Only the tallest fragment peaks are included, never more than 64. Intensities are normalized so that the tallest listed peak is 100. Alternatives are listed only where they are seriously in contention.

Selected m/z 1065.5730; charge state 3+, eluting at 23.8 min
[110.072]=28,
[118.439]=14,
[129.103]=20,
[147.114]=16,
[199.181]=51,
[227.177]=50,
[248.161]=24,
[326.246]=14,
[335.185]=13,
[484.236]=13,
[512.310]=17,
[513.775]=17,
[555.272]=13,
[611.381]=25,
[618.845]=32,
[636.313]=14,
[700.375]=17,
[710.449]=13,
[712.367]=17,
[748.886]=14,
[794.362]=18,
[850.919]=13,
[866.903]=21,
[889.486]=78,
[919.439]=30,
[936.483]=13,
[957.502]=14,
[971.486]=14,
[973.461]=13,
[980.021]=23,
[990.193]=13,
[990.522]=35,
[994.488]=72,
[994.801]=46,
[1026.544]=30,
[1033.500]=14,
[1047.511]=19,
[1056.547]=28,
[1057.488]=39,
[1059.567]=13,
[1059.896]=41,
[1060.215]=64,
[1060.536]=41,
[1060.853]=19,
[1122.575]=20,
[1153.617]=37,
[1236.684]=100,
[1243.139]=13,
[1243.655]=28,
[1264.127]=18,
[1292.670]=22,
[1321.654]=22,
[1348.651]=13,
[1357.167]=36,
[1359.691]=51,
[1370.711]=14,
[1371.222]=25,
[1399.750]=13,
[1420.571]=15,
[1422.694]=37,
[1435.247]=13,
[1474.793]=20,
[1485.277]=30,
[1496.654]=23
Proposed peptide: IIVEGVVNKKQDGNETAYPIHPSNVMITK
Estimated probability: 90%
PTMs: none; Elemental formula: C141H232N38O44S; Calculated mass: 3193.6805 Da; Mass error: +5.2 ppm; Matched intensity: 45%; Cleavages seen: 13 of 28; From protein: Large ribosomal subunit protein uL24 (rpl24, Q6LXE2); Species: Methanococcus maripaludis; Precursor neutral mass: 3193.697 Da; Order not fixed by the main ion series: N8-D12, G13-A17, P19-I20, P22-I27
Annotated peaks:
1236.684: y11
889.486: y8
199.181: a2
227.177: b2
1059.896: prec-NH3^3+
1153.617: b21^2+
618.845: y11^2+
1026.544: y9
110.072: immonium H
611.381: b6
1371.222: y25^2+ isotope
248.161: y2
980.021: b18^2+
1292.670: y23^2+
129.103: y1-H2O
700.375: y12^2+
512.310: b5
513.775: y9^2+
147.114: y1
326.246: b3
1370.711: y25^2+
1243.139: y22^2+
1435.247: y26^2+
1059.567: prec-H2O^3+
936.483: y17^2+
710.449: b7
1399.750: y12

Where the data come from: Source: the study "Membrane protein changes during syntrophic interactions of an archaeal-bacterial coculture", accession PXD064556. The study covers Nitratidesulfovibrio vulgaris str. Hildenborough and Methanococcus maripaludis S2. Sample conditions: material: whole cells; medium: CCMA medium, anaerobic, 37 °C; time: stationary phase. Digestion of the proteins employed trypsin. Instrument used: Orbitrap Exploris 480. Fragmentation used: HCD.